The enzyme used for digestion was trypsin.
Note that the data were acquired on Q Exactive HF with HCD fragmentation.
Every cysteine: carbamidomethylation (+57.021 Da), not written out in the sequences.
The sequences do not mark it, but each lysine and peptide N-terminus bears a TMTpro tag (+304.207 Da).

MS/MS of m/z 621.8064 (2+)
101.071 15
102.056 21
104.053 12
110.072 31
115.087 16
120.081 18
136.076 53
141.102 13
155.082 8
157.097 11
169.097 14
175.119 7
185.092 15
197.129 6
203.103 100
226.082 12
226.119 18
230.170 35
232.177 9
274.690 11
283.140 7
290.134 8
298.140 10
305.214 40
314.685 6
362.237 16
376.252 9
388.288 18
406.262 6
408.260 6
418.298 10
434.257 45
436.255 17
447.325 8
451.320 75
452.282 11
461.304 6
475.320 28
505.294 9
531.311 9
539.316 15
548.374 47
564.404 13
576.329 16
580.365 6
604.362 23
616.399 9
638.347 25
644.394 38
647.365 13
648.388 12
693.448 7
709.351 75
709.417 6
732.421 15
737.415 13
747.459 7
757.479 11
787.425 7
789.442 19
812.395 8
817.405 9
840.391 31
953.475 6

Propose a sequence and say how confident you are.
MTGDMLSPS
Posterior probability: 98%

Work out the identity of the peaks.
- y2, 203.103
- y3, 290.134
- b1, 436.255
- b4, 709.351
- b5, 840.391
- b6, 953.475
- y2-H2O, 185.092
- a1, 408.260
- a5, 812.395
- immonium M, 104.053
- whole tag, 305.214

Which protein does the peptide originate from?
Nitrogen regulatory protein P-II homolog (GLB1, Q9ZST4), residues 188 to 196; it is shared, with other genes numbering 4.

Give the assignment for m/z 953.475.
Peak at m/z 953.475, assigned b6: the first 6 residues (MTGDML), charge 1+.

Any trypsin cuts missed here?
The peptide contains none.